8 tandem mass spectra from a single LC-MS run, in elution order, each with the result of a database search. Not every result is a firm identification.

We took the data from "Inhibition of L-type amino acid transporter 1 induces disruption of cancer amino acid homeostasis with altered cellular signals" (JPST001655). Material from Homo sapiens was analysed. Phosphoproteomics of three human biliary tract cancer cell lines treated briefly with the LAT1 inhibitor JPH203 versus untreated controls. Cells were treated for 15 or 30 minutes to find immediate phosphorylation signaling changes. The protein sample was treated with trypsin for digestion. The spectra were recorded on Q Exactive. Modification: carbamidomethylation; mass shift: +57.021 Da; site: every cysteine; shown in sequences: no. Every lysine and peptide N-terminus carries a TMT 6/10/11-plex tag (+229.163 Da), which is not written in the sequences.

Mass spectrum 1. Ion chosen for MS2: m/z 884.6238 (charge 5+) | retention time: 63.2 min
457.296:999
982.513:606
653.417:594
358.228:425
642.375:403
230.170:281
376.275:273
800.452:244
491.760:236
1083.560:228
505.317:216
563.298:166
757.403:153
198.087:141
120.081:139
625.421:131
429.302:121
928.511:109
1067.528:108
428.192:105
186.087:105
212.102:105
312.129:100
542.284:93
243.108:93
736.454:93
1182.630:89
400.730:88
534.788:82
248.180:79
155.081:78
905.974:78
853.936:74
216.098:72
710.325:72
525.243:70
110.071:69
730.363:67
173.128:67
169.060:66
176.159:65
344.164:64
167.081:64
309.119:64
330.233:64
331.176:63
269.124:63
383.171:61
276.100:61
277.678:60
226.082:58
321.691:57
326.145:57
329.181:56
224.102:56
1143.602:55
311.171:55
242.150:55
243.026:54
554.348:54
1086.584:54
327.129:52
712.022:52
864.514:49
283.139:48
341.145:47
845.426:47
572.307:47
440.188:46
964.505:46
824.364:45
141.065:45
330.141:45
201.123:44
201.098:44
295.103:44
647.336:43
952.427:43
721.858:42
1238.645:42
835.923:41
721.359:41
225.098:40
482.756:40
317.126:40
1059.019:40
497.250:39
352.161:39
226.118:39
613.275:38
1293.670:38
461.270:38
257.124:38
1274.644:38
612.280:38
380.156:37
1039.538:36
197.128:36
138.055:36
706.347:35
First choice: QVPVM[+15.9949]QGTGMQGASIQGGSQPGGFS[+79.9663]PGQNQVTPQDHEK
Probability correct: 0.80
Alternative assignments: QVPVM[+15.9949]QGTGMQGAS[+79.9663]IQGGSQPGGFSPGQNQVTPQDHEK (confidence 0.05); QVPVM[+15.9949]QGTGMQGASIQGGS[+79.9663]QPGGFSPGQNQVTPQDHEK (confidence 0.05)
These differ only in where the modification sits.
Neutral mass: 4418.083 Da
Assigned peaks (best match): 110.07 is immonium H | 120.08 is immonium F | 155.08 is internal PG | 173.13 is internal SI-CO | 186.09 is internal QG | 197.13 is internal VP | 198.09 is internal SQ-H2O | 201.12 is internal SI | 212.10 is internal PGG | 216.10 is internal SQ | 226.12 is internal QP | 230.17 is tag ion | 242.15 is internal IQ | 243.11 is internal QN | 257.12 is internal QGA | 276.10 is internal M[+15.9949]Q | 283.14 is internal QPG | 311.17 is internal SIQ-H2O | 317.13 is internal GMQ | 321.69 is y3²⁺ | 329.18 is internal SIQ | 330.14 is internal QGGS | 330.23 is a1 | 341.15 is internal PQD | 344.16 is internal PVM[+15.9949] | 358.23 is b1 | 376.28 is y1 | 429.30 is a2 | 457.30 is b2 | 482.76 is y6-H2O²⁺ | 491.76 is y6²⁺ | 505.32 is y2 | 525.24 is internal PGQNQ | 542.28 is y7²⁺ | 554.35 is b3 | 625.42 is a4 | 642.38 is y3 | 647.34 is y9-NH3²⁺ | 653.42 is b4 | 736.45 is b5-CH4SO | 757.40 is y4 | 800.45 is b5 | 845.43 is y13-NH3²⁺ | 853.94 is y13²⁺ | 864.51 is b6-CH4SO | 928.51 is b6 | 964.51 is y6-H2O | 982.51 is y6 | 1067.53 is y18-H3PO4²⁺ | 1083.56 is y7 | 1086.58 is b8 | 1143.60 is b9 | 1182.63 is y8 | 1274.64 is b10 | 1293.67 is y9-NH3

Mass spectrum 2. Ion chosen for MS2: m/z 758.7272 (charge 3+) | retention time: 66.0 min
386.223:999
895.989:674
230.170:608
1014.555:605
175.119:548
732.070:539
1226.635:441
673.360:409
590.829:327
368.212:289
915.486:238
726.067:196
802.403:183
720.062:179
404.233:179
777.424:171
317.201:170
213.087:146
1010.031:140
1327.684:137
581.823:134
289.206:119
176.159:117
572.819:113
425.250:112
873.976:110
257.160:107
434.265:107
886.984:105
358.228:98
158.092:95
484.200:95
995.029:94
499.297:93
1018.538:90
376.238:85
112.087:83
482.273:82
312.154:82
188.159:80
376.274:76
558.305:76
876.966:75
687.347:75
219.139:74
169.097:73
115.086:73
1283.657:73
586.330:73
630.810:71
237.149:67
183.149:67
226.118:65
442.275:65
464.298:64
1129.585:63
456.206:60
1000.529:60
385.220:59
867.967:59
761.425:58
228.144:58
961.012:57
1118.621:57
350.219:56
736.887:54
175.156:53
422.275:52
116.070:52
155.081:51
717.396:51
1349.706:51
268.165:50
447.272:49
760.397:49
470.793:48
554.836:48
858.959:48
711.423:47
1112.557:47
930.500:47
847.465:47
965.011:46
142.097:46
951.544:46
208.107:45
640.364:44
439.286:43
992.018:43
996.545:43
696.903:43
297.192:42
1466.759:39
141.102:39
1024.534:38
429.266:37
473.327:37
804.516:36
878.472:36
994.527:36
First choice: SS[+79.9663]PPLRTPDVLESSGPAVR
Probability correct: 0.85
Alternative assignments: SSPPLRT[+79.9663]PDVLESSGPAVR (confidence 0.10)
These differ only in where the modification sits.
Mods: phosphorylation on S2
Error: -1.0 ppm
Backbone bonds with an ion: 14 of 18
Neutral mass: 2273.160 Da
Assigned peaks (best match): 112.09 is immonium R-NH3 | 141.10 is internal PA-CO | 155.08 is internal GP | 158.09 is y1-NH3 | 169.10 is internal PA | 175.12 is y1 | 213.09 is internal PD | 226.12 is internal GPA | 230.17 is tag ion | 257.16 is y2-NH3 | 268.17 is internal PAV | 289.21 is a1 | 312.15 is internal PDV | 317.20 is b1 | 386.22 is b2-H3PO4 | 425.25 is y4-NH3 | 442.28 is y4 | 456.21 is a2 | 464.30 is internal PPLR | 482.27 is y5-NH3 | 484.20 is b2 | 499.30 is y5 | 581.82 is b9-H3PO4²⁺ | 586.33 is y6 | 630.81 is b9²⁺ | 673.36 is y7 | 726.07 is p-H3PO4³⁺ | 736.89 is b11²⁺ | 802.40 is y8 | 847.47 is y16²⁺ | 867.97 is b15-H3PO4²⁺ | 886.98 is y17-H2O²⁺ | 895.99 is y17²⁺ | 915.49 is y9 | 930.50 is y18-H3PO4²⁺ | 996.55 is y10-H2O | 1014.56 is y10 | 1112.56 is y11-NH3 | 1129.59 is y11 | 1226.64 is y12 | 1327.68 is y13 | 1466.76 is y14-NH3

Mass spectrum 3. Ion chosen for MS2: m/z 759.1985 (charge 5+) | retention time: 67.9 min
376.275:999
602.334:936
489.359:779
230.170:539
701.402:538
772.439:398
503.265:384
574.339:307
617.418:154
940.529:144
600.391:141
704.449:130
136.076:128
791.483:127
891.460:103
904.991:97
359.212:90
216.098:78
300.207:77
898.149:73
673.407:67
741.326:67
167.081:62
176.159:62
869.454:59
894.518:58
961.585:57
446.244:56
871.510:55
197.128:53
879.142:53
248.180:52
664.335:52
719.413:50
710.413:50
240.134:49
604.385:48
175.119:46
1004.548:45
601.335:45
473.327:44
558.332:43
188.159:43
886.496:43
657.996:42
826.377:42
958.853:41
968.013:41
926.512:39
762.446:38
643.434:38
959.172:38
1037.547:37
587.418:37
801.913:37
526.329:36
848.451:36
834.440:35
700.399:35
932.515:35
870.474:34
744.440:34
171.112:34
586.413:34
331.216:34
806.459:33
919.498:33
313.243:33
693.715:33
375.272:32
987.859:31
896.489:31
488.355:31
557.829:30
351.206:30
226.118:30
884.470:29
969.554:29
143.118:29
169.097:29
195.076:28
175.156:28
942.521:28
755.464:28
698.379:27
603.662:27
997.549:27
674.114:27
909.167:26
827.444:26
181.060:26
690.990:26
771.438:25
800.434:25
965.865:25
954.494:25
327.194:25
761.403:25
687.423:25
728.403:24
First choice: ESGVVAVS[+79.9663]PEKSES[+79.9663]PQKEDGLSSQLK
Probability correct: 0.85
Alternative assignments: ESGVVAVS[+79.9663]PEKS[+79.9663]ESPQKEDGLSSQLK (confidence 0.10)
These differ only in where the modification sits.
Mods: phosphorylation on S8 and phosphorylation on S14
Error: +2.8 ppm
Backbone bonds with an ion: 14 of 25
Neutral mass: 3790.956 Da
Assigned peaks (best match): 143.12 is internal VA-CO | 171.11 is internal VA | 216.10 is internal SQ | 226.12 is internal PQ | 230.17 is tag ion | 331.22 is a1 | 359.21 is b1 | 376.28 is y1 | 446.24 is b2 | 489.36 is y2 | 503.27 is b3 | 574.34 is a4 | 600.39 is y3-NH3 | 602.33 is b4 | 617.42 is y3 | 673.41 is a5 | 687.42 is y4-NH3 | 701.40 is b5 | 704.45 is y4 | 744.44 is a6 | 762.45 is b11-H3PO4²⁺ | 772.44 is b6 | 791.48 is y5 | 800.43 is internal PEKSE | 827.44 is internal PQKED | 870.47 is b13-H3PO4²⁺ | 871.51 is b7 | 884.47 is internal PQKEDG | 894.52 is y12²⁺ | 940.53 is b8-H3PO4 | 961.59 is y7

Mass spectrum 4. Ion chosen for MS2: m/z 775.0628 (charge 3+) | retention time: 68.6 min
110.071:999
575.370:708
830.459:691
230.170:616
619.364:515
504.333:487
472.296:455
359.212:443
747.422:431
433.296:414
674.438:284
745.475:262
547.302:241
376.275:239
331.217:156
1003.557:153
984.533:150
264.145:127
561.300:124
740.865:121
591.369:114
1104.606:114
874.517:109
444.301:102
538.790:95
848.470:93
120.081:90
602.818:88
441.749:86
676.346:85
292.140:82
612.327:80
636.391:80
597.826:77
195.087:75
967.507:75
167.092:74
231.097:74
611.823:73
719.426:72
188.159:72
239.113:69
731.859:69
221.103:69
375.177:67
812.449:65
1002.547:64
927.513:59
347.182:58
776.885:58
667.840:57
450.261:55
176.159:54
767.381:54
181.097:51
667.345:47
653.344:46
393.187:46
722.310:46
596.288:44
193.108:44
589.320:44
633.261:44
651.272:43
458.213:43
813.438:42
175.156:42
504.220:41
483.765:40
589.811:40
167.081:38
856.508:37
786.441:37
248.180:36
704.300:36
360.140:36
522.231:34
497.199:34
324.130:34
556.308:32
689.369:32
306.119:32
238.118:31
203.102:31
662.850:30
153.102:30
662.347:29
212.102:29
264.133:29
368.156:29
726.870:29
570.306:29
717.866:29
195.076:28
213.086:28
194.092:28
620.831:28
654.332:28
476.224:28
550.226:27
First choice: ELFQTPGHT[+79.9663]EEAVAAGK
Probability correct: 0.85
Alternative assignments: ELFQT[+79.9663]PGHTEEAVAAGK (confidence 0.10)
These differ only in where the modification sits.
Mods: phosphorylation on T9
Error: +0.1 ppm
Backbone bonds with an ion: 15 of 16
Neutral mass: 2322.167 Da
Assigned peaks (best match): 110.07 is immonium H | 120.08 is immonium F | 167.09 is internal GH-CO | 195.09 is internal GH | 230.17 is tag ion | 292.14 is internal PGH | 331.22 is a1 | 359.21 is b1 | 376.28 is y1 | 393.19 is internal TPGH | 433.30 is y2 | 444.30 is a2 | 472.30 is b2 | 504.33 is y3 | 561.30 is b8-H2O²⁺ | 570.31 is b8²⁺ | 575.37 is y4 | 591.37 is a3 | 611.82 is b9-H3PO4²⁺ | 612.33 is y10-H3PO4²⁺ | 619.36 is b3 | 674.44 is y5 | 676.35 is b10-H3PO4²⁺ | 689.37 is y12-H3PO4²⁺ | 719.43 is a4 | 740.87 is b11-H3PO4²⁺ | 745.48 is y6 | 747.42 is b4 | 830.46 is b5-H2O | 848.47 is b5 | 856.51 is y7-H2O | 874.52 is y7 | 927.51 is b6-H2O | 984.53 is b7-H2O | 1002.55 is b7 | 1003.56 is y8

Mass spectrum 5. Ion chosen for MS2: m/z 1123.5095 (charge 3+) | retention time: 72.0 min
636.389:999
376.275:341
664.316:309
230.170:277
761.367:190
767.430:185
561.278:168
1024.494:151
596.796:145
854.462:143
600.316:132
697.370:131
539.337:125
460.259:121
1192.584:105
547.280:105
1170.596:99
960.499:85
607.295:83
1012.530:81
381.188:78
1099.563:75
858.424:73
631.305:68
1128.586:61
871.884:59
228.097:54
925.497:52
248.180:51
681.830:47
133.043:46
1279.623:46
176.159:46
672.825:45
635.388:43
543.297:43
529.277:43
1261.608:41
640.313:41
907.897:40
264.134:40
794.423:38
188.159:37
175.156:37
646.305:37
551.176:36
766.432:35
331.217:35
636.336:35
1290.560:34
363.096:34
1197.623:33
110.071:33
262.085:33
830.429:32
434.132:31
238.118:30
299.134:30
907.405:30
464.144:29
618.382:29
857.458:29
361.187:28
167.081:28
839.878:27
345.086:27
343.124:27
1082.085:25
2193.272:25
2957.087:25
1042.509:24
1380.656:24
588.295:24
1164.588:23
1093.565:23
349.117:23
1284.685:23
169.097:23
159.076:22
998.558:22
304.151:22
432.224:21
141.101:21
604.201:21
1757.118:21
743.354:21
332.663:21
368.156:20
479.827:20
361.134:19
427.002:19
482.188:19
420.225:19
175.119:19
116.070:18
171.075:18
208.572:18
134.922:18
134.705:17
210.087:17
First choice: TEM[+15.9949]GPPPS[+79.9663]PASTCSDASSIASSASMPYK
Probability correct: 0.99
Mods: oxidation on M3 and phosphorylation on S8
Error: +0.0 ppm
Backbone bonds with an ion: 16 of 27
Neutral mass: 3367.507 Da
Assigned peaks: 133.04 is immonium C(cam) | 141.10 is internal PA-CO | 159.08 is internal AS | 169.10 is internal PA | 230.17 is tag ion | 262.09 is internal TC | 331.22 is b1 | 345.09 is internal CSD-H2O | 349.12 is internal STC | 361.13 is internal SDAS | 363.10 is internal CSD | 376.28 is y1 | 434.13 is internal CSDA | 460.26 is b2 | 464.14 is internal TCSD | 539.34 is y2 | 543.30 is b3-CH4SO | 600.32 is b4-CH4SO | 607.30 is b3 | 618.38 is y3-H2O | 636.39 is y3 | 646.31 is b4-H2O | 664.32 is b4 | 697.37 is b5-CH4SO | 743.35 is b5-H2O | 761.37 is b5 | 767.43 is y4 | 794.42 is b6-CH4SO | 830.43 is a6 | 854.46 is y5 | 858.42 is b6 | 925.50 is y6 | 1012.53 is y7 | 1024.49 is b8-H3PO4 | 1099.56 is y8 | 1170.60 is y9 | 1192.58 is b10-H3PO4 | 1279.62 is b11-H3PO4 | 1290.56 is b10 | 1380.66 is b12-H3PO4

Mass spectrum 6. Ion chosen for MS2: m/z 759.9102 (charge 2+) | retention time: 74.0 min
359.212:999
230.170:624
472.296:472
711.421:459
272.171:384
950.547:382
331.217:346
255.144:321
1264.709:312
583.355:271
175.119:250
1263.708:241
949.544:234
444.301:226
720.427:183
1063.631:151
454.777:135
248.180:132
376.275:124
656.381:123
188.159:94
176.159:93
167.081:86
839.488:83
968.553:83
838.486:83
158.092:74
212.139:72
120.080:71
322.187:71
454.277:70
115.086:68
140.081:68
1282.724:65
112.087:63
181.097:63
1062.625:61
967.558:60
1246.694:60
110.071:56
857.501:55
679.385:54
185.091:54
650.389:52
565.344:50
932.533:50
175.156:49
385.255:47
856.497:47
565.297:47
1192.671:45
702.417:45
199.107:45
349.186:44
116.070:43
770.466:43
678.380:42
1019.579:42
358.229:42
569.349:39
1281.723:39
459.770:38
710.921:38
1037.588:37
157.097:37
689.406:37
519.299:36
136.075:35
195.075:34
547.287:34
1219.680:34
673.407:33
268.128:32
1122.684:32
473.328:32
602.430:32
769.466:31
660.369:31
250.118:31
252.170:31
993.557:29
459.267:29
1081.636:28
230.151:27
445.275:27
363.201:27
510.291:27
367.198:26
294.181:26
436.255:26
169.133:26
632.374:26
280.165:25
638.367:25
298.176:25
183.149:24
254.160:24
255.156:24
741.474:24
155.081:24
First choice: EIPSLS[+79.9663]PTIPR
Probability correct: 0.95
Mods: phosphorylation on S6
Error: +0.1 ppm
Backbone bonds with an ion: 9 of 10
Neutral mass: 1517.806 Da
Assigned peaks: 112.09 is immonium R-NH3 | 157.10 is internal PS-CO | 158.09 is y1-NH3 | 167.08 is internal PS-H2O | 175.12 is y1 | 181.10 is internal PT-H2O | 185.09 is internal PS | 199.11 is internal PT | 230.17 is tag ion | 254.16 is y2-H2O | 255.14 is y2-NH3 | 272.17 is y2 | 280.17 is internal IPS-H2O | 298.18 is internal IPS | 331.22 is a1 | 359.21 is b1 | 385.26 is y3 | 444.30 is a2 | 472.30 is b2 | 565.34 is y5-H2O | 569.35 is b3 | 583.36 is y5 | 638.37 is b4-H2O | 656.38 is b4 | 710.92 is p-H3PO4²⁺ | 741.47 is a5 | 769.47 is b5 | 838.49 is b6-H3PO4 | 839.49 is b6-H3PO4 13C | 949.54 is y9-H3PO4 | 1062.63 is y10-H3PO4

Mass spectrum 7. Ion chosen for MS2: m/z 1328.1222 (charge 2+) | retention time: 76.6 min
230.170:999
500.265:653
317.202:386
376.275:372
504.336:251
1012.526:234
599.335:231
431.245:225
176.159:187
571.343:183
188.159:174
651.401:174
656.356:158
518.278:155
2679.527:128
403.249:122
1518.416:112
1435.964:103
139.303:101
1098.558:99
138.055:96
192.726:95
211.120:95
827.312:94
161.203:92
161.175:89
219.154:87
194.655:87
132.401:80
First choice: SNS[+79.9663]VGIQDAFNDGSDSTFQK
Probability correct: 0.98
Mods: phosphorylation on S3
Error: +1.2 ppm
Backbone bonds with an ion: 6 of 19
Neutral mass: 2654.230 Da
Assigned peaks: 230.17 is tag ion | 317.20 is b1 | 376.28 is y1 | 403.25 is a2 | 431.25 is b2 | 500.27 is b3-H3PO4 | 504.34 is y2 | 599.34 is b4-H3PO4 | 651.40 is y3 | 656.36 is b5-H3PO4 | 1012.53 is b8-H3PO4 | 1098.56 is y8

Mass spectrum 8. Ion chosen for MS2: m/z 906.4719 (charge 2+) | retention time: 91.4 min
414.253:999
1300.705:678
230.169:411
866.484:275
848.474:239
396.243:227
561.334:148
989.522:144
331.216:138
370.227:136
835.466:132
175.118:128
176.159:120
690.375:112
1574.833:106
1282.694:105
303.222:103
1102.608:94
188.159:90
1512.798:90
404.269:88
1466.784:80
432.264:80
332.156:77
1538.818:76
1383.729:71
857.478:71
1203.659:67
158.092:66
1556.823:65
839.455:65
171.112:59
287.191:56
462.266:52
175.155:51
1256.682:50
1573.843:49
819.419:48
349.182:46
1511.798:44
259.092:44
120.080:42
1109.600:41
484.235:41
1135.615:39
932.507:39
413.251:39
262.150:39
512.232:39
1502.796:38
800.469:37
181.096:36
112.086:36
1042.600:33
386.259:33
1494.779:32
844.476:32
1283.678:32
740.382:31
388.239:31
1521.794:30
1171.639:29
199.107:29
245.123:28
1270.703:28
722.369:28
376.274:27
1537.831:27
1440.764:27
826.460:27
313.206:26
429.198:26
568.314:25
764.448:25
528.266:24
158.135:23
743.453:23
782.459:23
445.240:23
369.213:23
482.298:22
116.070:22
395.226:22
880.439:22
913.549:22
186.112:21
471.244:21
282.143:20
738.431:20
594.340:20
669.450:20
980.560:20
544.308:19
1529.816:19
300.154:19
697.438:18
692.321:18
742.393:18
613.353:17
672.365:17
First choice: TT[+79.9663]PTLGLEEVLSSR
Probability correct: 0.99
Mods: phosphorylation on T2
Error: +0.7 ppm
Backbone bonds with an ion: 13 of 13
Neutral mass: 1810.929 Da
Assigned peaks: 112.09 is immonium R-NH3 | 158.09 is y1-NH3 | 171.11 is internal LG | 175.12 is y1 | 181.10 is internal PT-H2O | 199.11 is internal PT | 230.17 is tag ion | 245.12 is y2-NH3 | 259.09 is internal EE | 262.15 is y2 | 282.14 is internal GLE-H2O | 300.15 is internal GLE | 303.22 is a1 | 331.22 is b1 | 332.16 is y3-NH3 | 349.18 is y3 | 369.21 is internal PTLG | 414.25 is b2-H3PO4 | 429.20 is internal GLEE | 445.24 is y4-NH3 | 462.27 is y4 | 471.24 is internal LEEV | 482.30 is internal PTLGL | 484.24 is a2 | 512.23 is b2 | 544.31 is y5-NH3 | 561.33 is y5 | 672.37 is y6-H2O | 690.38 is y6 | 692.32 is b4-H2O | 782.46 is b6-H3PO4 | 819.42 is y7 | 857.48 is p-H3PO4²⁺ | 880.44 is b6 | 932.51 is y8 | 989.52 is y9 | 1102.61 is y10 | 1203.66 is y11 | 1282.69 is y12-H2O | 1283.68 is y12-NH3 | 1300.71 is y12